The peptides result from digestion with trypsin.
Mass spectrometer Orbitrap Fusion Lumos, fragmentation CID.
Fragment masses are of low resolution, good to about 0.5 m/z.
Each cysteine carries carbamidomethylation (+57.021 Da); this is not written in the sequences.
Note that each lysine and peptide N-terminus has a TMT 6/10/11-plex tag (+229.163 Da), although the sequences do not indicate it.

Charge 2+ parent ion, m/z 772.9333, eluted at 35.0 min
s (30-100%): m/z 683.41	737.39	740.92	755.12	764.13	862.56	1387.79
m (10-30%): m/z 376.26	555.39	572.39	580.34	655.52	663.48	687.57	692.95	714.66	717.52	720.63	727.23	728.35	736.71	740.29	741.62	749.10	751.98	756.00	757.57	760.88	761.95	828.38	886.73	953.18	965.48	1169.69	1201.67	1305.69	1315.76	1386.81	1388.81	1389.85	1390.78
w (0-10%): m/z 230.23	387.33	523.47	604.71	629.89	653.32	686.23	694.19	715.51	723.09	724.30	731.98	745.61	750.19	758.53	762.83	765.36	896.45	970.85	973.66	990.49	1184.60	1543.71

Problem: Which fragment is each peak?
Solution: 376.26: y1; 523.47: y2; 555.39: b4; 580.34: y3; 629.89: y10²⁺; 683.41: b5; 764.13: parent-H2O²⁺; 862.56: y6; 965.48: b8; 973.66: y7-NH3; 990.49: y7; 1169.69: b10; 1184.60: y9-NH3; 1201.67: y9

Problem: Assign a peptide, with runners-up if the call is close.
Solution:
1) GGPNQPGQGFK, 99%

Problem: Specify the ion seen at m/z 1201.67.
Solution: m/z 1201.67 is identified as y9, representing the last 9 residues (PNQPGQGFK), charge 1+.

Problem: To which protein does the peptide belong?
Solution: Transcription elongation factor A protein-like 8 (TCEAL8, Q8IYN2), residues 52 to 62.

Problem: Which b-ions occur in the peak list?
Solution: b4, b5, b8 and b10.

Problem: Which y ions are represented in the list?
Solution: y1, y2, y3, y6, y7, y9 and y10.